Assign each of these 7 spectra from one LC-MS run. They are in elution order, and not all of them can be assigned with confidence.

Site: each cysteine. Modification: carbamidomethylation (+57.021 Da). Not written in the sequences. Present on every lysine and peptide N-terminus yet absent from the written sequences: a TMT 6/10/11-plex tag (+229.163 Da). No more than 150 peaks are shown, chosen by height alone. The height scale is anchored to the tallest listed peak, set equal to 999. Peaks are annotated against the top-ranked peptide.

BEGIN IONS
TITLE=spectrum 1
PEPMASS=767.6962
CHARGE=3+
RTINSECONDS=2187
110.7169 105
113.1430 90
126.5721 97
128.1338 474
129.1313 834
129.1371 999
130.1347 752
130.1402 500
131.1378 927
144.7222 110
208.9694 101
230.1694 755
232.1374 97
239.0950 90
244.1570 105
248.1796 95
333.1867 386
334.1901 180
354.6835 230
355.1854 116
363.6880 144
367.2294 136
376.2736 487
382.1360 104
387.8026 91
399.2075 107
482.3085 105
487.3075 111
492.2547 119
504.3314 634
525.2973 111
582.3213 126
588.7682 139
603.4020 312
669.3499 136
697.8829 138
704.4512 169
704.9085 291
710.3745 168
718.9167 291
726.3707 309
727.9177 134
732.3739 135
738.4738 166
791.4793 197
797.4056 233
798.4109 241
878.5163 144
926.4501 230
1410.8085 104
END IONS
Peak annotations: 376.2736 y1 +K, 504.3314 y2 +Q, 603.4020 y3 +V, 704.4512 y4 +T, 791.4793 y5 +S, 878.5163 y6 +S, 367.2294 b1 +H, 525.2973 b3 +SA, 582.3213 b4 +G, 669.3499 b5 +S, 726.3707 b6 +G, 363.6880 b6++, 797.4056 b7 +A, 399.2075 b7++, 926.4501 b8 +E, 487.3075 y2-NH3, 244.1570 y2-NH3++, 354.6835 b6-H2O++, 230.1694 whole tag, 128.1338 reporter, 129.1313 reporter, 129.1371 reporter, 130.1347 reporter, 130.1402 reporter, 131.1378 reporter, 355.1854 b6-H2O++ isotope, 798.4109 b7 isotope
Best candidate: HSAGSGAEES[Phospho]NSSSTVQK
Assignment confidence: 0.60
Alternatives: HSAGSGAEESNS[Phospho]SSTVQK, probability 0.35
Precursor neutral mass: 2300.067 Da

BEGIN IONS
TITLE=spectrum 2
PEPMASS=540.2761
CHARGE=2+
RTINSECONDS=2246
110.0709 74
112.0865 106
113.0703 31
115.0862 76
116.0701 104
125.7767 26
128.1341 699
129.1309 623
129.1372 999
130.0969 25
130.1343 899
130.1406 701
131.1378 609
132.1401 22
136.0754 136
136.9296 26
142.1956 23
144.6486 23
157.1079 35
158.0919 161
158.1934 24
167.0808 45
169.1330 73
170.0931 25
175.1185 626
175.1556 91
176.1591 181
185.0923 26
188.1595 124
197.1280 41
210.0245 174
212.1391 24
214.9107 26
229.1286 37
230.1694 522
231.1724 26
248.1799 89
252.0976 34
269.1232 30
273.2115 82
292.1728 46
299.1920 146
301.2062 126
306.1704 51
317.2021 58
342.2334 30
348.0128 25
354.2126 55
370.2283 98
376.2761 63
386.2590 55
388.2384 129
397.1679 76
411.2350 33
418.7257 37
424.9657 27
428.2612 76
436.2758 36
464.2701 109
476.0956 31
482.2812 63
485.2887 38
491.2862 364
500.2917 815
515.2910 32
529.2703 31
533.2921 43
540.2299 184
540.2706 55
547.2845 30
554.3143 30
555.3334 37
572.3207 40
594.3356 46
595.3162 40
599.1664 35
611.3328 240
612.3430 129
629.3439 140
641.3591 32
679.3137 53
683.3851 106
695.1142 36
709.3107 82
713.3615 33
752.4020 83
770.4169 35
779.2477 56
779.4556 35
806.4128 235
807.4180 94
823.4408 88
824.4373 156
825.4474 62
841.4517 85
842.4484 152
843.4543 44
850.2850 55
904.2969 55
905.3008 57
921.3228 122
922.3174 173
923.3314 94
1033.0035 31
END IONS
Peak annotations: 175.1185 y1 +R, 428.2612 y4 +GPV, 515.2910 y5 +S, 683.3851 y7 +AP, 397.1679 b1 +S[Phospho], 709.3107 b5, 157.1079 y1-H2O, 158.0919 y1-NH3, 354.2126 y3-NH3, 411.2350 y4-NH3, 594.3356 y6-H2O, 595.3162 y6-NH3, 370.2283 b2-H3PO4, 554.3143 b4-H3PO4, 611.3328 b5-H3PO4, 491.2862 precursor-H3PO4++, 112.0865 R-NH3 immonium, 230.1694 whole tag, 128.1341 reporter, 129.1309 reporter, 129.1372 reporter, 130.1343 reporter, 130.1406 reporter, 131.1378 reporter, 132.1401 reporter isotope, 231.1724 whole tag isotope
Best candidate: S[Phospho]APSGPVR
Assignment confidence: 0.90
Alternatives: SAPS[Phospho]GPVR, probability 0.10
Modifications: phosphorylation on S1
Precursor neutral mass: 1078.538 Da

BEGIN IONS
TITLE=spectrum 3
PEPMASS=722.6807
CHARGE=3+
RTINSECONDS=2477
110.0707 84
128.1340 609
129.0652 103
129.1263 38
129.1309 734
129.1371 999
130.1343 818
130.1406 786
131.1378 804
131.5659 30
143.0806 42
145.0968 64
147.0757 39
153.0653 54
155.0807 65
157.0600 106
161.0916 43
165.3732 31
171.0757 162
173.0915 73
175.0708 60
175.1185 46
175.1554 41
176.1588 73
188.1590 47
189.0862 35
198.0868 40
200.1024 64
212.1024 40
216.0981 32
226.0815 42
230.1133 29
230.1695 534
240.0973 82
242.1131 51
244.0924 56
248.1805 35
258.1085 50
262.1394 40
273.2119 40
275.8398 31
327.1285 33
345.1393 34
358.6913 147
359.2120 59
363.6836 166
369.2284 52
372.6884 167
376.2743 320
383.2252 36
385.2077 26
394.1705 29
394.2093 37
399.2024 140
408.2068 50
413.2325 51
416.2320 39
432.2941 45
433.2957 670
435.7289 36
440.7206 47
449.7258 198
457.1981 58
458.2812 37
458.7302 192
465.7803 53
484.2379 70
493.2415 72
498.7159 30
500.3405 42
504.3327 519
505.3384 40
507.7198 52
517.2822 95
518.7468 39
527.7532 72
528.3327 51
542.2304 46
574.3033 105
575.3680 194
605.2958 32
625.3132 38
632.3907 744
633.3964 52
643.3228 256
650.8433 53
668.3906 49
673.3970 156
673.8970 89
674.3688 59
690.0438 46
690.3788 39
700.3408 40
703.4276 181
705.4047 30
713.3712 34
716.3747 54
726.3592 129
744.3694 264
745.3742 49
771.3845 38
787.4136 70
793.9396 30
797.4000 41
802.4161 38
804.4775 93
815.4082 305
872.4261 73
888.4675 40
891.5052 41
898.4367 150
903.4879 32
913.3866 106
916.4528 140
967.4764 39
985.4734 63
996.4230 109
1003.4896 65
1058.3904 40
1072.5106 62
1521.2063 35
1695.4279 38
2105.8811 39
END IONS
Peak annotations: 376.2743 y1 +K, 433.2957 y2 +G, 504.3327 y3 +A, 575.3680 y4 +A, 632.3907 y5 +G, 703.4276 y6 +A, 804.4775 y7 +T, 891.5052 y8 +S, 713.3712 y14++, 359.2120 b1 +E, 416.2320 b2 +G, 517.2822 b3 +T, 574.3033 b4 +G, 913.3866 b7 +S[Phospho]TA, 643.3228 b5-H3PO4, 744.3694 b6-H3PO4, 815.4082 b7-H3PO4, 916.4528 b8-H3PO4, 996.4230 b8-H2O, 1003.4896 b9-H3PO4, 129.0652 internal AG, 143.0806 internal AA, 145.0968 internal TA-CO, 147.0757 internal SS-CO, 155.0807 internal TA-H2O, 157.0600 internal SS-H2O, 161.0916 internal TS-CO, 171.0757 internal TS-H2O, 173.0915 internal TA, 175.0708 internal SS, 189.0862 internal TS, 198.0868 internal GTG-H2O, 200.1024 internal AGA, 212.1024 internal TAG-H2O, 216.0981 internal GTG, 230.1133 internal TAG, 230.1695 whole tag, 128.1340 reporter, 129.1263 reporter, 129.1309 reporter, 129.1371 reporter, 130.1343 reporter, 130.1406 reporter, 131.1378 reporter, 505.3384 y3 isotope, 633.3964 y5 isotope, 745.3742 b6-H3PO4 isotope
Best candidate: EGTGS[Phospho]TATSSSSTAGAAGK
Assignment confidence: 0.90
Alternatives: EGTGST[Phospho]ATSSSSTAGAAGK, probability 0.10
Modifications: phosphorylation on S5
Precursor neutral mass: 2165.020 Da

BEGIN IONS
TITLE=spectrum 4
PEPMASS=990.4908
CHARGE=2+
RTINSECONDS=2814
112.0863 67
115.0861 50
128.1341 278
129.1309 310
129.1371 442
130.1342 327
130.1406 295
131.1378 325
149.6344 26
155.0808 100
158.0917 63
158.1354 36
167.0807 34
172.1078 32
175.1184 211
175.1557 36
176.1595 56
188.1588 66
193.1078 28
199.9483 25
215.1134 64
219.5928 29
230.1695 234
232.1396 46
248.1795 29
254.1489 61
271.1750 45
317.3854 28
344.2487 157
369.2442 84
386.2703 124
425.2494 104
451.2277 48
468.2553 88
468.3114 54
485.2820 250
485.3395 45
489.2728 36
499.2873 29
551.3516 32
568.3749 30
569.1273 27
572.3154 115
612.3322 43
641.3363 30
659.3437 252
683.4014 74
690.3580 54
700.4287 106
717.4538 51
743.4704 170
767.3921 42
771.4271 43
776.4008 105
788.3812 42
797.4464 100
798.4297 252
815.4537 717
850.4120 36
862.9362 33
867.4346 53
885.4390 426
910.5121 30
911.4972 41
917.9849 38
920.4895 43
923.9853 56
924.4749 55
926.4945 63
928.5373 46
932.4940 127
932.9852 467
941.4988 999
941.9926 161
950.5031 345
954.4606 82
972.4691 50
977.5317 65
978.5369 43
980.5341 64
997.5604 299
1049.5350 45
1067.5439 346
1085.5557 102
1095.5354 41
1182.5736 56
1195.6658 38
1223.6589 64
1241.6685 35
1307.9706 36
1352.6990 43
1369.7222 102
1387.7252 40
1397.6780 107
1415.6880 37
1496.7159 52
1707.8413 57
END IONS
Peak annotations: 175.1184 y1 +R, 232.1396 y2 +G, 485.2820 y5 +PGV, 572.3154 y6 +S, 659.3437 y7 +S, 788.3812 y8 +E, 885.4390 y9 +P, 386.2703 b1 +R, 485.3395 b2 +V, 700.4287 b4 +TN, 815.4537 b5 +D, 928.5373 b6 +I, 1095.5354 b7 +S[Phospho], 158.0917 y1-NH3, 215.1134 y2-NH3, 468.2553 y5-NH3, 641.3363 y7-H2O, 867.4346 y9-H2O, 954.4606 y10-H3PO4, 1067.5439 y11-H3PO4, 1182.5736 y12-H3PO4, 1496.7159 y15-H3PO4, 468.3114 b2-NH3, 568.3749 b3-H2O, 683.4014 b4-NH3, 797.4464 b5-H2O, 798.4297 b5-NH3, 997.5604 b7-H3PO4, 1223.6589 b9-H3PO4, 612.3322 b9-H3PO4++, 776.4008 b13-H3PO4++, 941.4988 precursor-H3PO4++, 155.0808 internal PG, 254.1489 internal PGV, 112.0863 R-NH3 immonium, 230.1695 whole tag, 128.1341 reporter, 129.1309 reporter, 129.1371 reporter, 130.1342 reporter, 130.1406 reporter, 131.1378 reporter, 941.9926 precursor-H3PO4++ isotope
Best candidate: RVTNDIS[Phospho]PESSPGVGR
Assignment confidence: 0.99
Modifications: phosphorylation on S7
Precursor neutral mass: 1978.967 Da

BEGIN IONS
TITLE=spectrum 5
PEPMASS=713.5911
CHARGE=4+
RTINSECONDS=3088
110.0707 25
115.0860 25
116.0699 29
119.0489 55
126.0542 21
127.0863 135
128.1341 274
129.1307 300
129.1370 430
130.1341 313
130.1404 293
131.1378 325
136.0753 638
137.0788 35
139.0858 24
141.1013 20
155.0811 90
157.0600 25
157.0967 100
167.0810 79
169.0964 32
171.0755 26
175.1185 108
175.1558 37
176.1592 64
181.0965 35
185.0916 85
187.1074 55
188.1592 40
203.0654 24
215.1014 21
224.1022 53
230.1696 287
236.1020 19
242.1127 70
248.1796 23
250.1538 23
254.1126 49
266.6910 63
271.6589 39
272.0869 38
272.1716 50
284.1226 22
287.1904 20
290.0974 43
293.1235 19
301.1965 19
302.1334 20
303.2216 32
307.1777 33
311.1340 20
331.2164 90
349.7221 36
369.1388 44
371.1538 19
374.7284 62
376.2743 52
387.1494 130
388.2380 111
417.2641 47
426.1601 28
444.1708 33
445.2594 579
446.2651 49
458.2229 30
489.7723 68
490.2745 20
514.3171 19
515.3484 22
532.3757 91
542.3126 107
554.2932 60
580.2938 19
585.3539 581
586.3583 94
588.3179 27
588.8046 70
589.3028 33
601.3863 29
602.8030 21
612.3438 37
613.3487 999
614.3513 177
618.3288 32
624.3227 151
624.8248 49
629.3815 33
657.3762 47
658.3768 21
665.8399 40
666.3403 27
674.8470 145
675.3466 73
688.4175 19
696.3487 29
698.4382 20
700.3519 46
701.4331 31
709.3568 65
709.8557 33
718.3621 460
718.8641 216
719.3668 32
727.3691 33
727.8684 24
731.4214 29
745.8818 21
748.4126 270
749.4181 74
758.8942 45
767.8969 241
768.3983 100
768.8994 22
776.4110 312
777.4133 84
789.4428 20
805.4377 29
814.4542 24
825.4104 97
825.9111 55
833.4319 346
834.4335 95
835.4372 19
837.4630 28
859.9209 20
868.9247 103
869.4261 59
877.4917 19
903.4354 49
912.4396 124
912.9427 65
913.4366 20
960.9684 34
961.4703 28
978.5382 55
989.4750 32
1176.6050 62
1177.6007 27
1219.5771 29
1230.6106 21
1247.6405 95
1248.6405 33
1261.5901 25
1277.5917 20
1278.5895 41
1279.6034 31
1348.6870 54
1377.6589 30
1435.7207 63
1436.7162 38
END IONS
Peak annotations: 175.1185 y1 +R, 532.3757 y2 +K, 266.6910 y2++, 374.7284 y4++ +SE, 250.1538 y4+++, 877.4917 y5 +E, 978.5382 y6 +T, 489.7723 y6++, 554.2932 y7++ +E, 331.2164 b1 +T, 388.2380 b2 +G, 445.2594 b3 +G, 542.3126 b4 +P, 613.3487 b5 +A, 776.4110 b6 +Y, 833.4319 b7 +G, 1219.5771 b11, 515.3484 y2-NH3, 731.4214 y4-NH3, 1176.6050 y8-H3PO4, 588.8046 y8-H3PO4++, 1247.6405 y9-H3PO4, 624.3227 y9-H3PO4++, 1348.6870 y10-H3PO4, 674.8470 y10-H3PO4++, 1435.7207 y11-H3PO4, 718.3621 y11-H3PO4++, 767.8969 y12-H3PO4++, 825.4104 y13-H3PO4++, 868.9247 y14-H3PO4++, 912.4396 y15-H3PO4++, 960.9684 y16-H3PO4++, 989.4750 y17-H3PO4++, 303.2216 a1, 417.2641 a3, 514.3171 a4, 585.3539 a5, 748.4126 a6, 805.4377 a7, 127.0863 internal GP-CO, 141.1013 internal PA-CO, 155.0811 internal GP, 157.0967 internal PS-CO, 167.0810 internal PS-H2O, 169.0964 internal PA, 185.0916 internal PS, 187.1074 internal VS, 203.0654 internal SD, 215.1014 internal DV, 224.1022 internal GPS-H2O, 242.1127 internal GPS, 272.0869 internal SSD-H2O, 284.1226 internal SDV-H2O, 290.0974 internal SSD, 302.1334 internal SDV, 387.1494 internal PSSD, 136.0753 Y immonium, 230.1696 whole tag, 128.1341 reporter, 129.1307 reporter, 129.1370 reporter, 130.1341 reporter, 130.1404 reporter, 131.1378 reporter, 137.0788 Y immonium isotope, 446.2651 b3 isotope, 490.2745 y6++ isotope, 586.3583 a5 isotope, 589.3028 y8-H3PO4++ isotope, 614.3513 b5 isotope, 624.8248 y9-H3PO4++ isotope, 675.3466 y10-H3PO4++ isotope, 718.8641 y11-H3PO4++ isotope, 719.3668 y11-H3PO4++ 2nd isotope, 749.4181 a6 isotope, 768.3983 y12-H3PO4++ isotope, 768.8994 y12-H3PO4++ 2nd isotope, 777.4133 b6 isotope, 825.9111 y13-H3PO4++ isotope, 834.4335 b7 isotope, 835.4372 b7 2nd isotope, 869.4261 y14-H3PO4++ isotope, 912.9427 y15-H3PO4++ isotope, 913.4366 y15-H3PO4++ 2nd isotope, 961.4703 y16-H3PO4++ isotope, 1177.6007 y8-H3PO4 isotope, 1248.6405 y9-H3PO4 isotope, 1436.7162 y11-H3PO4 isotope
Best candidate: TGGPAYGPSSDVSTAS[Phospho]ETESEKR
Assignment confidence: 0.99
Modifications: phosphorylation on S16
Precursor neutral mass: 2850.335 Da

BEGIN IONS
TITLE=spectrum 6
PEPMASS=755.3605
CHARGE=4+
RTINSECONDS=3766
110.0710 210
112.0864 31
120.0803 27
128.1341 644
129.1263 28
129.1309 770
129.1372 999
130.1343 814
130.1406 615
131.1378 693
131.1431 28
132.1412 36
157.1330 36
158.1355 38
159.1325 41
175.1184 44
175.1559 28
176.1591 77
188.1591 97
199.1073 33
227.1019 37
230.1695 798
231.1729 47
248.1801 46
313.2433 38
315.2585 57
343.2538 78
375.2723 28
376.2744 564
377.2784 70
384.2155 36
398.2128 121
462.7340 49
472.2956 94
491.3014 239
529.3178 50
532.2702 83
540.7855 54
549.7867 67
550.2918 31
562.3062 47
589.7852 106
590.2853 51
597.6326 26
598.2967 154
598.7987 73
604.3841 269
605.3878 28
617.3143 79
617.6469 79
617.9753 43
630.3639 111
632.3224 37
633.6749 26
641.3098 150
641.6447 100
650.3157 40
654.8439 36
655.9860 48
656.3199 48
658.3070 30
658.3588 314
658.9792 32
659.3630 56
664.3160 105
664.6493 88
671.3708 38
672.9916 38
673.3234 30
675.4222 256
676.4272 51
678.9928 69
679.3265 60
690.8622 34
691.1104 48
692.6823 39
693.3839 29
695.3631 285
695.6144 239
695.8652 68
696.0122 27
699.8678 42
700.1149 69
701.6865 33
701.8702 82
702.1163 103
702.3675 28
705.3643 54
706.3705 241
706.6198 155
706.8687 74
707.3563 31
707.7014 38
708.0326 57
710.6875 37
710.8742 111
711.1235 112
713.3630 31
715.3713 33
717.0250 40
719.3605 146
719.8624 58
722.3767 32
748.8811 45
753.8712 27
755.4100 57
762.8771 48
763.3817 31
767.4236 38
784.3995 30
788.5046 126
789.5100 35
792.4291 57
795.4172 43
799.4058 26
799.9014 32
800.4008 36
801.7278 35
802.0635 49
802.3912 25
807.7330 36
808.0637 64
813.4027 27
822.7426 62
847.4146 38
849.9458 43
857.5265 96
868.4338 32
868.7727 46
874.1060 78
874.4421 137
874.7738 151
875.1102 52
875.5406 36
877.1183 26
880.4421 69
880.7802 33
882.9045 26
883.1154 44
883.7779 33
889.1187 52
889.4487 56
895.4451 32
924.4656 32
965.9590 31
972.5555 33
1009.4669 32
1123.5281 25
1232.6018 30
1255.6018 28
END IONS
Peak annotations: 376.2744 y1 +K, 491.3014 y2 +D, 604.3841 y3 +L, 675.4222 y4 +A, 788.5046 y5 +L, 343.2538 b1 +L, 472.2956 b2 +E, 529.3178 b3 +G, 658.3588 b4 +E, 795.4172 b5 +H, 398.2128 b5++, 924.4656 b6 +E, 462.7340 b6++, 540.7855 b7++ +R, 598.2967 b8++ +D, 654.8439 b9++ +L, 719.3605 b10++ +E, 762.8771 b11++ +S, 813.4027 b12++ +T, 857.5265 y6-H3PO4, 972.5555 y7-H3PO4, 532.2702 b7-NH3++, 589.7852 b8-NH3++, 315.2585 a1, 630.3639 a4, 767.4236 a5, 110.0710 H immonium, 112.0864 R-NH3 immonium, 230.1695 whole tag, 128.1341 reporter, 129.1263 reporter, 129.1309 reporter, 129.1372 reporter, 130.1343 reporter, 130.1406 reporter, 131.1378 reporter, 131.1431 reporter, 132.1412 reporter isotope, 231.1729 whole tag isotope, 377.2784 y1 isotope, 590.2853 b8-NH3++ isotope, 598.7987 b8++ isotope, 605.3878 y3 isotope, 659.3630 b4 isotope, 676.4272 y4 isotope, 719.8624 b10++ isotope, 763.3817 b11++ isotope, 789.5100 y5 isotope
Best candidate: LEGEHERDLESTS[Phospho]RDS[Phospho]LALDK
Assignment confidence: 0.50
Alternatives: LEGEHERDLEST[Phospho]SRDS[Phospho]LALDK, probability 0.30; LEGEHERDLEST[Phospho]S[Phospho]RDSLALDK, probability 0.10
Precursor neutral mass: 3017.413 Da

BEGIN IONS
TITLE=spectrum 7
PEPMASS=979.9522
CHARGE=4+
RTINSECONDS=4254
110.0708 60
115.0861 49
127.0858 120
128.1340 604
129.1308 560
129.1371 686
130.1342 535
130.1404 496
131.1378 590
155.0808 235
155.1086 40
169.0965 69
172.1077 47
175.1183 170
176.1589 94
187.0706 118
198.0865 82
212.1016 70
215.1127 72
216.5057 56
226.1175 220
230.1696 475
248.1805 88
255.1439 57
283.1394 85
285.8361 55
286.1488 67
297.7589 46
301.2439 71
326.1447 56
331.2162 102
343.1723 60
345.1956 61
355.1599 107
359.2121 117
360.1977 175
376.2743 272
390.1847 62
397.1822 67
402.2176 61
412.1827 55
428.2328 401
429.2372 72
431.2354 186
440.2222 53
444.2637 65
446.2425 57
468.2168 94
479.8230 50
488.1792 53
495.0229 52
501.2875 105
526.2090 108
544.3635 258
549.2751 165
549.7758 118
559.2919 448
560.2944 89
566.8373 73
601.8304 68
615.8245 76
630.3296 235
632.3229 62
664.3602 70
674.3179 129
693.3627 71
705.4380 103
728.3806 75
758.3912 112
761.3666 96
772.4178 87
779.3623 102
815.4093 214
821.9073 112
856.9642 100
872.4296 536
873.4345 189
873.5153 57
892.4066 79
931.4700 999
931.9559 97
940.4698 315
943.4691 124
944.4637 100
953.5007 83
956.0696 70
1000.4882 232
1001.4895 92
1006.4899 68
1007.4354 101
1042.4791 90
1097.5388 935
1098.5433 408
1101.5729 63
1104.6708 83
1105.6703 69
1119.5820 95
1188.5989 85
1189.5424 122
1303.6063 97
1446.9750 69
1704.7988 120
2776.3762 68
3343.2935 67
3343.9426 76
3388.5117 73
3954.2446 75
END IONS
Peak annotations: 175.1183 y1 +R, 360.1977 y4 +GAG, 431.2354 y5 +A, 559.2919 y7 +GA, 630.3296 y8 +A, 758.3912 y10 +GA, 815.4093 y11 +G, 872.4296 y12 +G, 943.4691 y13 +A, 1000.4882 y14 +G, 1097.5388 y15 +P, 549.2751 y15++, 359.2121 b1 +E, 526.2090 b2 +S[Phospho], 779.3623 b4 +PR, 390.1847 b4++, 615.8245 b8++, 728.3806 b11++ +PGA, 215.1127 y2-NH3, 286.1488 y3-NH3, 343.1723 y4-NH3, 428.2328 b2-H3PO4, 566.8373 b8-H3PO4++, 772.4178 b13-H3PO4++, 331.2162 a1, 127.0858 internal PG-CO, 155.0808 internal PG, 169.0965 internal PA, 187.0706 internal EG, 226.1175 internal PGA, 283.1394 internal PGAG, 355.1599 internal PGAE, 397.1822 internal PGAGGG, 412.1827 internal PGAEG, 705.4380 internal PRPLQL, 230.1696 whole tag, 128.1340 reporter, 129.1308 reporter, 129.1371 reporter, 130.1342 reporter, 130.1404 reporter, 131.1378 reporter, 429.2372 b2-H3PO4 isotope, 549.7758 y15++ isotope, 560.2944 y7 isotope, 873.4345 y12 isotope, 1001.4895 y14 isotope, 1098.5433 y15 isotope
Best candidate: ES[Phospho]PRPLQLPGAEGPAIS[Phospho]DGEEGGGEPGAGGGAAGAAGAGR
Assignment confidence: 0.90
Modifications: phosphorylation on S2 and phosphorylation on S17
Precursor neutral mass: 3915.780 Da

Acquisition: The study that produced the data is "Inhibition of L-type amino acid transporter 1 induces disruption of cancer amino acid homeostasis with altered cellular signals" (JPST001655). The sample comes from Homo sapiens. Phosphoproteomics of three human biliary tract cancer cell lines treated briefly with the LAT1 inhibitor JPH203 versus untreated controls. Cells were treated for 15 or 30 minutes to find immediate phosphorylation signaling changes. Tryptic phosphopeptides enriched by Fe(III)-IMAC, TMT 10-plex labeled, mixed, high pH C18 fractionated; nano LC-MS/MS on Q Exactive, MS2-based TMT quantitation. Recorded for this sample: material: biliary tract cancer cells; strain: KKU-055; time: 30 min; extract: Fe(III)-IMAC phosphopeptide enrichment. Peptides were produced with trypsin as the protease. Acquisition was done on Q Exactive.